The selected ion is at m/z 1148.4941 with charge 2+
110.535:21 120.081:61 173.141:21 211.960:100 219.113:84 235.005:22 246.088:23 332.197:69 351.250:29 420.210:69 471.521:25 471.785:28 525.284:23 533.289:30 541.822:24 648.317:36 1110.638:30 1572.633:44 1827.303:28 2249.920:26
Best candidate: FALMNMDGM[Oxidation]TYDELDLSGEK
Chance of being right: 0.50
Lower-ranked matches: FALMNM[Oxidation]DGMTYDELDLSGEK (prob. 0.35); FALM[Oxidation]NMDGMTYDELDLSGEK (prob. 0.05)
The site of the modification is ambiguous.
Source protein: Valine--tRNA ligase (valS, Q05873)
Location: 585-604
Neutral mass: 2294.974 Da
Peaks accounted for (best match):
ion	m/z
y4	420.210
y5	533.289
y6	648.317
b2	219.113
b3	332.197
int(MN)	246.088
Imm-F	120.081

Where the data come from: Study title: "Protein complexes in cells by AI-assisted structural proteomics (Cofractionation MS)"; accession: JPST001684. This sample is of Bacillus subtilis subsp. subtilis str. 168 origin. Experimental condition: strain: 168. The protease used was trypsin. Spectrometer: Q Exactive.